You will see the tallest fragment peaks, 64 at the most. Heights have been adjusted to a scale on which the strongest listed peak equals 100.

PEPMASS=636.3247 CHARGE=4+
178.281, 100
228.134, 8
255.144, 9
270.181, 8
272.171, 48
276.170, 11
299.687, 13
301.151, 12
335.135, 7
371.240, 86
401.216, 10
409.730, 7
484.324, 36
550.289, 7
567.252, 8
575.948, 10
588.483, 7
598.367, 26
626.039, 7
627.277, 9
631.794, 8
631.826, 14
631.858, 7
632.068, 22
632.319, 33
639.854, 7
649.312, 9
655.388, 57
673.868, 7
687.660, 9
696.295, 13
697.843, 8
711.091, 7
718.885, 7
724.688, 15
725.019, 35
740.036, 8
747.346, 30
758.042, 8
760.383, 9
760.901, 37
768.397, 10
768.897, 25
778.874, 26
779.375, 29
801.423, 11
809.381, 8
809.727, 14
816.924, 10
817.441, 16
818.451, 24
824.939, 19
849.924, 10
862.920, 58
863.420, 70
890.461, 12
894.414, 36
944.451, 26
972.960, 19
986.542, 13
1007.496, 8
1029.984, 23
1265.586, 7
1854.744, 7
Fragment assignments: 272.171 y2, 371.240 y3, 484.324 y4, 598.367 y5, 299.687 y5^2+, 655.388 y6, 818.451 y7, 409.730 y7^2+, 986.542 y9, 768.397 y13^2+, 824.939 y14^2+, 550.289 y14^3+, 301.151 b3, 747.346 b6, 894.414 b7, 1007.496 b8, 1265.586 b10, 778.874 b12^2+, 862.920 b14^2+, 944.451 b15^2+, 972.960 b16^2+, 1029.984 b17^2+, 724.688 b18^3+, 255.144 y2-NH3, 801.423 y7-NH3, 401.216 y7-NH3^2+, 567.252 b5-NH3, 631.826 precursor-H2O^4+, 632.068 precursor-NH3^4+, 228.134 int NL, 335.135 int YGN, 632.319 precursor-NH3^4+ isotope, 725.019 b18^3+ isotope, 779.375 b12^2+ isotope, 863.420 b14^2+ isotope
Proposed sequence: DGKPWYFLEEKYPAYGNLVPR (0.99)
Modifications: none | Elemental formula: C122H172N28O32 | Error: +0.2 ppm | Bond coverage: 12 of 20 | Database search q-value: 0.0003 | Protein match: Succinate dehydrogenase flavoprotein subunit (sdhA, P08065) | Species: Bacillus subtilis | Precursor neutral mass: 2541.270 Da | Stretches of unproven order: D1-K3, P4-Y6, K11-Y12, P13-A14, P20-R21

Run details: Species: Bacillus subtilis subsp. subtilis str. 168. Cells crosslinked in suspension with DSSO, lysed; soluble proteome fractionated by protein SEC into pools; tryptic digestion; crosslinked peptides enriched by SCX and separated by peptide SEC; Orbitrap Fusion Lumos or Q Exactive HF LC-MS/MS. The sample was digested using trypsin. Analysis was carried out on Orbitrap Fusion Lumos.